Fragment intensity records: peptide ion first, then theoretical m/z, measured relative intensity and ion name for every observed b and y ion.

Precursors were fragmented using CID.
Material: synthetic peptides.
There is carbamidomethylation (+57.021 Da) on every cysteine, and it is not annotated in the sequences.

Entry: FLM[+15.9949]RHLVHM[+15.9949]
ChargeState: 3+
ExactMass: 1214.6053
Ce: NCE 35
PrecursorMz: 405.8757
mz & I (%) & Ion \\
166.053 & 35 & y1 \\
261.160 & 12 & b2 \\
303.112 & 12 & y2 \\
351.181 & 41 & b5^2 \\
457.257 & 12 & b7^2 \\
478.234 & 71 & y7^2 \\
515.265 & 18 & y4 \\
525.787 & 100 & b8^2 \\
534.776 & 94 & y8^2 \\
913.508 & 18 & b7 \\

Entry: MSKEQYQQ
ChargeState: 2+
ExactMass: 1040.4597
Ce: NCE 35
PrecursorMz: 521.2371
mz & I (%) & Ion \\
147.076 & 3 & y1 \\
219.080 & 8 & b2 \\
275.135 & 19 & y2 \\
347.175 & 5 & b3 \\
412.201 & 2 & y6^2 \\
438.198 & 63 & y3 \\
448.203 & 7 & b7^2 \\
476.217 & 6 & b4 \\
566.257 & 10 & y4 \\
604.276 & 46 & b5 \\
695.299 & 15 & y5 \\
767.339 & 48 & b6 \\
823.394 & 30 & y6 \\
895.398 & 100 & b7 \\
910.427 & 46 & y7 \\

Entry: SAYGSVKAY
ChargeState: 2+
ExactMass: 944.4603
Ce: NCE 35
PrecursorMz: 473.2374
mz & I (%) & Ion \\
159.076 & 9 & b2 \\
182.081 & 16 & y1 \\
253.118 & 18 & y2 \\
322.140 & 15 & b3 \\
379.161 & 6 & b4 \\
381.213 & 10 & y3 \\
382.701 & 5 & b8^2 \\
394.203 & 100 & y7^2 \\
429.721 & 4 & y8^2 \\
466.193 & 3 & b5 \\
480.282 & 7 & y4 \\
565.262 & 10 & b6 \\
567.314 & 14 & y5 \\
624.335 & 50 & y6 \\
693.357 & 17 & b7 \\
764.394 & 21 & b8 \\
787.398 & 45 & y7 \\

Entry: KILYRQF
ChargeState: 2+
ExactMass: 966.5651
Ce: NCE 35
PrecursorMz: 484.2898
mz & I (%) & Ion \\
242.186 & 5 & b2 \\
337.721 & 3 & b5^2 \\
355.270 & 3 & b3 \\
401.750 & 6 & b6^2 \\
450.246 & 6 & y3 \\
518.334 & 2 & b4 \\
613.309 & 26 & y4 \\
674.435 & 3 & b5 \\
726.393 & 100 & y5 \\
839.477 & 54 & y6 \\

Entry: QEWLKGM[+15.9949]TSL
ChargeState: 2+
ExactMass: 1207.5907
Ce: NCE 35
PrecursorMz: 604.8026
mz & I (%) & Ion \\
219.134 & 12 & y2 \\
258.108 & 25 & b2 \\
320.182 & 12 & y3 \\
444.188 & 25 & b3 \\
476.252 & 38 & y8^2 \\
524.238 & 38 & y5 \\
539.255 & 88 & b9^2 \\
540.773 & 12 & y9^2 \\
557.272 & 12 & b4 \\
652.333 & 100 & y6 \\
765.417 & 62 & y7 \\
951.497 & 62 & y8 \\

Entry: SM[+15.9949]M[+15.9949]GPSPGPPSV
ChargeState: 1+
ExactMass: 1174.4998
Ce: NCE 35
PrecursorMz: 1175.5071
mz & I (%) & Ion \\
399.224 & 26 & y4 \\
456.245 & 2 & y5 \\
553.298 & 100 & y6 \\
623.216 & 5 & b6 \\
640.330 & 3 & y7 \\
720.269 & 2 & b7 \\
737.383 & 15 & y8 \\
777.291 & 22 & b8 \\
794.404 & 22 & y9 \\
874.343 & 5 & b9 \\
941.440 & 27 & y10 \\
971.396 & 2 & b10 \\
1058.428 & 15 & b11 \\
1088.475 & 1 & y11 \\

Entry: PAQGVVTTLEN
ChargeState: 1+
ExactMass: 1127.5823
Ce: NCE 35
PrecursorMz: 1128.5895
mz & I (%) & Ion \\
354.177 & 2 & b4 \\
453.246 & 13 & b5 \\
476.235 & 1 & y4 \\
552.314 & 25 & b6 \\
577.283 & 2 & y5 \\
653.362 & 16 & b7 \\
676.351 & 7 & y6 \\
754.409 & 15 & b8 \\
832.441 & 8 & y8 \\
867.493 & 31 & b9 \\
960.500 & 27 & y9 \\
996.536 & 100 & b10 \\
1031.537 & 2 & y10 \\

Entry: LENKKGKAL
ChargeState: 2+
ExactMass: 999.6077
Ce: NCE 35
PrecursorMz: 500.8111
mz & I (%) & Ion \\
194.631 & 4 & y4^2 \\
203.139 & 7 & y2 \\
243.134 & 33 & b2 \\
307.187 & 5 & b5^2 \\
331.234 & 2 & y3 \\
335.698 & 4 & b6^2 \\
357.177 & 11 & b3 \\
379.748 & 47 & y7^2 \\
388.255 & 16 & y4 \\
399.745 & 49 & b7^2 \\
435.264 & 100 & b8^2 \\
444.269 & 75 & y8^2 \\
485.272 & 15 & b4 \\
516.350 & 27 & y5 \\
613.367 & 20 & b5 \\
644.445 & 11 & y6 \\
758.488 & 25 & y7 \\
887.531 & 2 & y8 \\

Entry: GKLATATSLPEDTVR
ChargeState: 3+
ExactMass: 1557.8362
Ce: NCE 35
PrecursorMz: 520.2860
mz & I (%) & Ion \\
186.124 & 2 & b2 \\
299.208 & 2 & b3 \\
358.682 & 100 & y6^2 \\
365.708 & 1 & b8^2 \\
370.245 & 2 & b4 \\
415.224 & 5 & y7^2 \\
422.250 & 29 & b9^2 \\
458.740 & 6 & y8^2 \\
471.293 & 4 & b5 \\
490.262 & 5 & y4 \\
509.264 & 4 & y9^2 \\
535.298 & 2 & b11^2 \\
542.330 & 2 & b6 \\
592.812 & 1 & b12^2 \\
595.307 & 2 & y11^2 \\
619.305 & 5 & y5 \\
630.825 & 1 & y12^2 \\
643.377 & 3 & b7 \\
687.367 & 1 & y13^2 \\
716.357 & 90 & y6 \\
730.409 & 7 & b8 \\
829.441 & 1 & y7 \\
843.493 & 33 & b9 \\

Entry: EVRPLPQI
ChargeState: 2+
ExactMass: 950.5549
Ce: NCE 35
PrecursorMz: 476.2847
mz & I (%) & Ion \\
229.118 & 3 & b2 \\
241.640 & 3 & b4^2 \\
260.160 & 2 & y2 \\
346.708 & 19 & b6^2 \\
357.213 & 89 & y3 \\
362.229 & 2 & y6^2 \\
385.219 & 20 & b3 \\
410.737 & 100 & b7^2 \\
567.350 & 17 & y5 \\
595.356 & 63 & b5 \\
692.409 & 3 & b6 \\
723.451 & 7 & y6 \\
820.468 & 25 & b7 \\